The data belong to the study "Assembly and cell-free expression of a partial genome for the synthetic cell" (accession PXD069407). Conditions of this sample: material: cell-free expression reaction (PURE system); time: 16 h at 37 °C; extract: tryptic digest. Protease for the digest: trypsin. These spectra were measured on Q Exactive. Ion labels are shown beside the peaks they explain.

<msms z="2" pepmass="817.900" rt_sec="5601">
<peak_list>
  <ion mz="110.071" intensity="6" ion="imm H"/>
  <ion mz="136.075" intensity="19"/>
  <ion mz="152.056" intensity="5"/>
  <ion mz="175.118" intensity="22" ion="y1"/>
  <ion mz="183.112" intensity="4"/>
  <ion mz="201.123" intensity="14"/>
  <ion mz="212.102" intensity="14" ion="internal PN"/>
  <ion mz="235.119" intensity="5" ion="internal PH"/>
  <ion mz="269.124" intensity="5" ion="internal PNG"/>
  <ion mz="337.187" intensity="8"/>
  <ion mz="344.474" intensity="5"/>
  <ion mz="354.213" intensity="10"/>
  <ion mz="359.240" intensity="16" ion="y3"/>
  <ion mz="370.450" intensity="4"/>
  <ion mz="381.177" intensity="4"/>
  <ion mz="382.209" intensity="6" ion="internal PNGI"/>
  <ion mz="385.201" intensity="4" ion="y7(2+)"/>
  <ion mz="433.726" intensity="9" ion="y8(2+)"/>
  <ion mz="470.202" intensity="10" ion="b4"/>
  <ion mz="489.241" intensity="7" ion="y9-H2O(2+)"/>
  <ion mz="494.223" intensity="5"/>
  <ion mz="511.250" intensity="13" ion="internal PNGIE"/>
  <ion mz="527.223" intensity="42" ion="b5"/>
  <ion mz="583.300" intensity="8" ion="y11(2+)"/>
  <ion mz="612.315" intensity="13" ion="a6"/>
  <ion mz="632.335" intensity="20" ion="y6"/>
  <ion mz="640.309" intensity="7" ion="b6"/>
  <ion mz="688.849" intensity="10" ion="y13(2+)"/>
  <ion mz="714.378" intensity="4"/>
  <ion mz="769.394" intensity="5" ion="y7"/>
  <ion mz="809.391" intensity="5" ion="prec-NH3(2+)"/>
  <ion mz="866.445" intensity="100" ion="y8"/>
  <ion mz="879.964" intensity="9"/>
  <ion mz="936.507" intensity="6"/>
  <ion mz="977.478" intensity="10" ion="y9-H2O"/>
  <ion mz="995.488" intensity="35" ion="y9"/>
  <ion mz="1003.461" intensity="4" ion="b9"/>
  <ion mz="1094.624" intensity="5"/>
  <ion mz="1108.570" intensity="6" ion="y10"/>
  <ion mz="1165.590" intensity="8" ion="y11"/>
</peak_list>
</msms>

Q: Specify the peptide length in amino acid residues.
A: A total of 15 residues.

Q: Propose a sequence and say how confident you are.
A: (pyro)-QFPNGIEPHGTDALR (secure)

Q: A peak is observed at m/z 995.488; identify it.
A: The peak at m/z 995.488 belongs to y9, i.e. the last 9 residues (EPHGTDALR), charge 1+.

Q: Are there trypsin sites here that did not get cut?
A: No site was missed.